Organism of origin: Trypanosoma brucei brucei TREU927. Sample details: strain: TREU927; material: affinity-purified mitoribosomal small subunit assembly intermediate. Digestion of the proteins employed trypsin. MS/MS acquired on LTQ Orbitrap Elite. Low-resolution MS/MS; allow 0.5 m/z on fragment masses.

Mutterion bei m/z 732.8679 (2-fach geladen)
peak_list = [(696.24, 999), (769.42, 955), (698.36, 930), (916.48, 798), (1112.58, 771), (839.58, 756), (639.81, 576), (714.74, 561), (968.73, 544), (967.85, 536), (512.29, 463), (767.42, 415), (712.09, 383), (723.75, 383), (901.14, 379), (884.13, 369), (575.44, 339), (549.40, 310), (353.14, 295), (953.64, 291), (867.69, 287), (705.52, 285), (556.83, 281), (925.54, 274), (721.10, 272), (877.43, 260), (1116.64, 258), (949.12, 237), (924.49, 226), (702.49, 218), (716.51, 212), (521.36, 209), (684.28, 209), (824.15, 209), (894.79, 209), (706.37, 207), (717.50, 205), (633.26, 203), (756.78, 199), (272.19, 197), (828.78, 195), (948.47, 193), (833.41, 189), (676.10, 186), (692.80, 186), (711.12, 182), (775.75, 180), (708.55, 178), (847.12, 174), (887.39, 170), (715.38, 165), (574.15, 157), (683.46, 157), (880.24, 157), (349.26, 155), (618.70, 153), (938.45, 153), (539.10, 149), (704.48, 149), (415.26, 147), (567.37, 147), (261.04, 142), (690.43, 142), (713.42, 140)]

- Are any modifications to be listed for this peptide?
  Yes. Reportable: cyclisation to pyroglutamate on the N-terminus.

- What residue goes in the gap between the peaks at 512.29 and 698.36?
  Taking the difference yields 186.07, in agreement with tryptophan (W), residue mass 186.08.

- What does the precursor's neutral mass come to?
  The expression (m/z − 1.00728) × 2 evaluates to 1463.721 Da.

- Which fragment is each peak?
  349.26 [y3 +SSR], 512.29 [y4 +Y], 698.36 [y5 +W], 769.42 [y6 +A], 916.48 [y7 +F], 1112.58 [y9 +PV], 556.83 [y9(2+)], 353.14 [b3 +[-17.0265]-QLQ], 549.40 [b5 +PV], 767.42 [b7 +FA], 953.64 [b8 +W], 1116.64 [b9 +Y], 521.36 [a5], 925.54 [a8], 723.75 [precursor-H2O(2+)]

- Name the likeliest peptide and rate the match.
  [-17.0265]-QLQPVFAWYSSR
Chance of being right: 0.99
Next best: none

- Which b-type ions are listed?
  b3, b5, b7, b8 and b9.

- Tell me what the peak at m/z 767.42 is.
  m/z 767.42 corresponds to b7, i.e. the first 7 residues (QLQPVFA), charge 1+.

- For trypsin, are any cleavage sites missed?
  Missed sites: 0.